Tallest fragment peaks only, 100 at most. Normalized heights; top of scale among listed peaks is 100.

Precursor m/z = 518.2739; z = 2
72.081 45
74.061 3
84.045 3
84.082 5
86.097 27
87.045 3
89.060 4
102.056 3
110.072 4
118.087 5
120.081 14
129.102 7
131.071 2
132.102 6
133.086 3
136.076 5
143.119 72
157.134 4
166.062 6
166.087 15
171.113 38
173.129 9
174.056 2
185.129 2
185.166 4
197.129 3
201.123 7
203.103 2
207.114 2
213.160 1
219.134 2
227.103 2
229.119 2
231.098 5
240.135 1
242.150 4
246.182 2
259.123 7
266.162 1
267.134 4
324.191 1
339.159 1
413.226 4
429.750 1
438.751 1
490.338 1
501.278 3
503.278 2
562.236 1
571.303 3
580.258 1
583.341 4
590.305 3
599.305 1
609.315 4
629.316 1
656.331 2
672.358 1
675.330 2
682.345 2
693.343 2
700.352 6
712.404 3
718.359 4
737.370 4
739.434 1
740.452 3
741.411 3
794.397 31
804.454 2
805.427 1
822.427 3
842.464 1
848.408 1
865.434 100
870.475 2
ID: AVAGQRWTF 99%
Modifications: none; Chemical formula: C48H70N14O12; Precursor mass error: +3.4 ppm; Matched intensity: 63%; Bond coverage: 6 of 8; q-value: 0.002; Protein's organism: Homo sapiens; Measured neutral mass: 1034.533 Da; Order taken from the database: A1-V2, R6-W7
Fragment annotation: y1 = 166.087; y2 = 267.134; y4 = 609.315; y5 = 737.370; y6 = 794.397; y7 = 865.434; b2 = 171.113; b3 = 242.150; y7-NH3 = 848.408; a2 = 143.119; int(AGQR) = 413.226; imm. V = 72.081; imm. T = 74.061; imm. Q-NH3 = 84.045; imm. F = 120.081

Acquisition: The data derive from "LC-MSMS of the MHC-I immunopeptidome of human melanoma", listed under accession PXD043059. The sample was prepared from Homo sapiens. Recorded for this sample: extract: MHC class I immunoprecipitated peptides. Keep in mind that nobody digested this sample with a protease before measuring it. The peptides were measured on orbitrap.